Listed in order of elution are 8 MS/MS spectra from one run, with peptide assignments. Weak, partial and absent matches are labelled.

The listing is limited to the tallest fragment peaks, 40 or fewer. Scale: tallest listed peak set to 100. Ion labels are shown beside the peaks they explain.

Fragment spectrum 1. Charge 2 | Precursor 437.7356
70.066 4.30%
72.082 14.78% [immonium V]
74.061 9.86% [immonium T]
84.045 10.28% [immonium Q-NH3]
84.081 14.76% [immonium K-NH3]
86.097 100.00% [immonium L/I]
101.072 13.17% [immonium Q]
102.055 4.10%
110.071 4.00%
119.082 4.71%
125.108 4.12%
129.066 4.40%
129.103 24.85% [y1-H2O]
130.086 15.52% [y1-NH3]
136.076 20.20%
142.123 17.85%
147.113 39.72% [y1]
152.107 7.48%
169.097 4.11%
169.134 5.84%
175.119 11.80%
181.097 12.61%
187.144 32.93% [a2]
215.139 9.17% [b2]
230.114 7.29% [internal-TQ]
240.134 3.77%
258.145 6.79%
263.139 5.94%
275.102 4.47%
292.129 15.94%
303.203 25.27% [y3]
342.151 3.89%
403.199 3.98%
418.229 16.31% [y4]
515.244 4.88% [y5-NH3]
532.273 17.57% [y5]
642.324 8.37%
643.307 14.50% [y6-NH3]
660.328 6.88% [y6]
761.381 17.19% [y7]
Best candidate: LTQNN(+0.98)GVK (0.98)
Modifications: deamidation on N5; Intensity explained: 71%

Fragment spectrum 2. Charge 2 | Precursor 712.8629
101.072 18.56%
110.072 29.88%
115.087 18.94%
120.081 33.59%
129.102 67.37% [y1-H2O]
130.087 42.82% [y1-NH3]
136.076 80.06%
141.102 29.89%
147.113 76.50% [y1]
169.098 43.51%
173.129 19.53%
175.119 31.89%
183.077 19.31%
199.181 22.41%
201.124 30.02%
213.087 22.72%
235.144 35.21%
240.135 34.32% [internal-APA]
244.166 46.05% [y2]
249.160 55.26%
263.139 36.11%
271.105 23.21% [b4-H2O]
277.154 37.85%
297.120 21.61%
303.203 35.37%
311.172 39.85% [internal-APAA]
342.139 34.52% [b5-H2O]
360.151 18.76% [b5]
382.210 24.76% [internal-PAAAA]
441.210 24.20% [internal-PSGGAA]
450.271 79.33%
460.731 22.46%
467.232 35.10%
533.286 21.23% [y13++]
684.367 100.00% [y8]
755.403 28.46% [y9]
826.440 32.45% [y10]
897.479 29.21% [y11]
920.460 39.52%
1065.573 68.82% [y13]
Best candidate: SGGSAPAAAAPSGGAAPK (0.90)
Modifications: none; Intensity explained: 47%

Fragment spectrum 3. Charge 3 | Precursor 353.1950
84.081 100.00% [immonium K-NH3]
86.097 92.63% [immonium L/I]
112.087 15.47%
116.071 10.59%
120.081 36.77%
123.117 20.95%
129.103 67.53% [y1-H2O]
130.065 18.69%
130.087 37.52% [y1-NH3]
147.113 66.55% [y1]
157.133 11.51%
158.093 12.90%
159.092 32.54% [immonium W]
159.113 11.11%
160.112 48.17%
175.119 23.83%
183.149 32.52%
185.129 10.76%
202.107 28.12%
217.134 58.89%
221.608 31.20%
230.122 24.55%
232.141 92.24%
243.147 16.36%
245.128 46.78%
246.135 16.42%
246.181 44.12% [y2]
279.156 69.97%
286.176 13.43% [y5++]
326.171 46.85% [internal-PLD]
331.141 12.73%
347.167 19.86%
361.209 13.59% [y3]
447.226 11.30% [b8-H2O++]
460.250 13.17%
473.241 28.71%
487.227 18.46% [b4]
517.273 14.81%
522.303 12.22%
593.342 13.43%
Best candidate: KN(+0.98)GWPLDVK (0.90)
Modifications: deamidation on N2; Intensity explained: 42%

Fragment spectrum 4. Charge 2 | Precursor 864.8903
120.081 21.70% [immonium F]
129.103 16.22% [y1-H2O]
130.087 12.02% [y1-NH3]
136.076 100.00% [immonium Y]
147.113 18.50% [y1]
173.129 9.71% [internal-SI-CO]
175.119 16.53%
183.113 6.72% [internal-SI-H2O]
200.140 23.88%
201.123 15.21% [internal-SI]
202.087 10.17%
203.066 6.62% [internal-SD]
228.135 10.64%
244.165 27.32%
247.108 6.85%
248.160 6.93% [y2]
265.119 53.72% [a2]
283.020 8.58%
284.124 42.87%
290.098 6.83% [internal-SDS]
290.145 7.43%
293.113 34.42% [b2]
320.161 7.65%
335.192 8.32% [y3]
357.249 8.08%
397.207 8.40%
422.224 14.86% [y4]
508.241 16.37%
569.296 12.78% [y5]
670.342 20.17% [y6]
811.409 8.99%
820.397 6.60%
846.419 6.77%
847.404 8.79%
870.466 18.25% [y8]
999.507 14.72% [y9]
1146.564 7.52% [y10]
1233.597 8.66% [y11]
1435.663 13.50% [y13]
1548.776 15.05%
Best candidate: YESDSFESITFSSTK selected as M+1 (0.99)
Modifications: none; Intensity explained: 64%

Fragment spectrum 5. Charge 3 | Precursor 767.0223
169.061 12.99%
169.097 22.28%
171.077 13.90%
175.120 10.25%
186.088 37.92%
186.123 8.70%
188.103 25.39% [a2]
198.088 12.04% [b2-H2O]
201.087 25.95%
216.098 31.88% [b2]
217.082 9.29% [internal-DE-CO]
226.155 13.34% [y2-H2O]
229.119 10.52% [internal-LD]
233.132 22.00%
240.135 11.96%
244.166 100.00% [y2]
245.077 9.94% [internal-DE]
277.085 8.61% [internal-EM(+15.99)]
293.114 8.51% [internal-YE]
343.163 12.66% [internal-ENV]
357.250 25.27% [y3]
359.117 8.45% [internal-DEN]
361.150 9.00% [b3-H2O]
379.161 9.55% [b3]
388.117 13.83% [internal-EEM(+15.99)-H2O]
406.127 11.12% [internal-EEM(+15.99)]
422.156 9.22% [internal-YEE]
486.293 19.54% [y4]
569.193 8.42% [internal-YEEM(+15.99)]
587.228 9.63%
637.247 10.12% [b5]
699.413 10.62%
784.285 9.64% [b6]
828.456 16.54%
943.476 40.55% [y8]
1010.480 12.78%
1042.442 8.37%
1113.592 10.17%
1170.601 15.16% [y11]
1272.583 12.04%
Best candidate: NTYEEM(+15.99)VSGTGGLDENVELPK selected as M+1 (0.99)
Modifications: oxidation on M6; Intensity explained: 64%

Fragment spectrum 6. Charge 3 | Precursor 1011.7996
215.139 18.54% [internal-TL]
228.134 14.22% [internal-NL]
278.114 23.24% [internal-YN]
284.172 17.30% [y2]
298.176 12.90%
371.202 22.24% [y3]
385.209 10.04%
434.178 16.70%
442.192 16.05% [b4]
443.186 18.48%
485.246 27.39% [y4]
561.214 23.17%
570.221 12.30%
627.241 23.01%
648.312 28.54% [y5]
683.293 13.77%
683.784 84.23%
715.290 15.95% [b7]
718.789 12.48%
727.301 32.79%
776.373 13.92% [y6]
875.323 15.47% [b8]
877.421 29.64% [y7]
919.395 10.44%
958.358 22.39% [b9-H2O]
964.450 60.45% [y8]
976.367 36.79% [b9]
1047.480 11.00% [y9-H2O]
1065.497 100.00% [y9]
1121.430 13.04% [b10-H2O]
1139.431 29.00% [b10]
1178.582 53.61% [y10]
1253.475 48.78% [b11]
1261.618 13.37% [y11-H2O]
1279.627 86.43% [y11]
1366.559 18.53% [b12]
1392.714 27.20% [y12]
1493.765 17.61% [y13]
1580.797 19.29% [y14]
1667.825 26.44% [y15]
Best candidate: PTQN(+0.98)SADC(+57.02)TYNLSSTLTLTSTQYNSHK (0.35) / TPQN(+0.98)SADC(+57.02)TYNLSSTLTLTSTQYNSHK (0.35) / TPQ(+0.98)NSADC(+57.02)TYNLSSTLTLTSTQYNSHK (0.05)

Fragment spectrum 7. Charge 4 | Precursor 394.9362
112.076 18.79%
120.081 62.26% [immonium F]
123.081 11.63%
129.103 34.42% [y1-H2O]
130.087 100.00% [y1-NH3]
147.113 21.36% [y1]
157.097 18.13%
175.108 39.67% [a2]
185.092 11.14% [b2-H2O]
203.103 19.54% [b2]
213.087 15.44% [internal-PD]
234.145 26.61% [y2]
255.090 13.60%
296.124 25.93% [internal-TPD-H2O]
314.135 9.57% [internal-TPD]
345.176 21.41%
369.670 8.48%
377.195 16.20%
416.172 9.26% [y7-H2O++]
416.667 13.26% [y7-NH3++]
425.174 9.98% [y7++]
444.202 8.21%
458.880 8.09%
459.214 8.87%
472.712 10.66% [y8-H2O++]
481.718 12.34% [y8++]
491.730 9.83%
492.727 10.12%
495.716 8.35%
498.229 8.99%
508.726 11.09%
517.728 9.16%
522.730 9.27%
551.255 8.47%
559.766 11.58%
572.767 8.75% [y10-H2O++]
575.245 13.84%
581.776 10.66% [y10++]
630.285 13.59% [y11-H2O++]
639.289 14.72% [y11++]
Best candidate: TTPDTVIPFGFESK + a calcium ion in place of two protons (+37.947 Da) (site open) (0.90)

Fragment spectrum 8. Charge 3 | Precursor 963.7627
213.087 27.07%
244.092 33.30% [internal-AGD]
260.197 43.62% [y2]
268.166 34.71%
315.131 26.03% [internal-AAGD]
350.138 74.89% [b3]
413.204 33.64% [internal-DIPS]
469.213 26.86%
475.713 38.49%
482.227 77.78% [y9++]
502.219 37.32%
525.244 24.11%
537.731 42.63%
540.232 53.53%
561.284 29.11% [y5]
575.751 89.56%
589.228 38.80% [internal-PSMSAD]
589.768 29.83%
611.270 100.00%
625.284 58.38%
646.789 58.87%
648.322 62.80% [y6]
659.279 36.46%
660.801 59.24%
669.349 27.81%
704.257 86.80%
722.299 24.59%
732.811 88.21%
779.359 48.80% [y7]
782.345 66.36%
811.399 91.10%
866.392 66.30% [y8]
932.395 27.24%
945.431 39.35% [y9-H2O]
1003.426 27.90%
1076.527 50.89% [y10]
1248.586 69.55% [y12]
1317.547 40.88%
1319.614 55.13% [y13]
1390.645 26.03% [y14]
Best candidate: VC(+47.98)VFGDQHHLDEAAAGDIPSMSADDLK (0.40)

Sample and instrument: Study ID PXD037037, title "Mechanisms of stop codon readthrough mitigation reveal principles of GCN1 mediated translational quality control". Species in the dataset: Caenorhabditis elegans and Homo sapiens. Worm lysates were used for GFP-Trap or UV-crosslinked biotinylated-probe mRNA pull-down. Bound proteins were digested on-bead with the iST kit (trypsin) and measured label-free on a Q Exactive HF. The digesting enzyme was trypsin. Precursors were fragmented using HCD; instrument: Q Exactive HF.